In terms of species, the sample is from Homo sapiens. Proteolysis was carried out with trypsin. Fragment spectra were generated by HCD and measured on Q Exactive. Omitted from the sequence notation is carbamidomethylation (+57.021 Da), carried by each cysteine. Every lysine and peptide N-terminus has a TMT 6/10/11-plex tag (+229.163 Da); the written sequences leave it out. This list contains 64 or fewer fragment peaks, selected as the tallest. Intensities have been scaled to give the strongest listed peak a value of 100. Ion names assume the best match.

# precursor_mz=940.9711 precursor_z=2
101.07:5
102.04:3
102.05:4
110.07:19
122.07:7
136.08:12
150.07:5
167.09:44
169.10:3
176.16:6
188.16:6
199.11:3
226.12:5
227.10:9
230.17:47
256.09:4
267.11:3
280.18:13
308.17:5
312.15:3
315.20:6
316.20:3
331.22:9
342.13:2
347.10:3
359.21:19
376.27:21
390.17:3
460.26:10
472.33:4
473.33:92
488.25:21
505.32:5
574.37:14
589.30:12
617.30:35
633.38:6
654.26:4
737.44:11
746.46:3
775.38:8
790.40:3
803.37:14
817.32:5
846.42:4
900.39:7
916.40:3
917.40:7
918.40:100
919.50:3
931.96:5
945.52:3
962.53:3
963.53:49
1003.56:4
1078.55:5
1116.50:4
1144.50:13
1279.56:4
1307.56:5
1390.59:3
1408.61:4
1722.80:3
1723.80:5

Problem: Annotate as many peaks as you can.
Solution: y1 at 376.27 | y2 at 473.33 | y3 at 574.37 | y4 at 737.44 | y6 at 963.53 | y7 at 1078.55 | b1 at 359.21 | b2 at 488.25 | b3 at 617.30 | b4 at 803.37 | b5 at 918.40 | b7 at 1144.50 | b8 at 1307.56 | b9 at 1408.61 | y6-H2O at 945.52 | b5-H2O at 900.39 | b9-H2O at 1390.59 | a1 at 331.22 | a2 at 460.26 | a3 at 589.30 | a4 at 775.38 | a7 at 1116.50 | a8 at 1279.56 | precursor-H2O²⁺ at 931.96 | internal-TP at 199.11 | internal-PE at 227.10 | internal-DPE at 342.13 | internal-PEY at 390.17 | imm(Y) at 136.08 | intact tag at 230.17

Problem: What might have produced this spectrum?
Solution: EEEWDPEYTPK (99%)

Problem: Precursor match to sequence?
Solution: The computed m/z is 940.9696; the error is therefore +1.6 ppm.

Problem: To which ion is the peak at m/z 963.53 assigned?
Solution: The peak at m/z 963.53 belongs to y6, i.e. the last 6 residues (PEYTPK), charge 1+.

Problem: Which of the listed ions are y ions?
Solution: y1, y2, y3, y4, y6 and y7.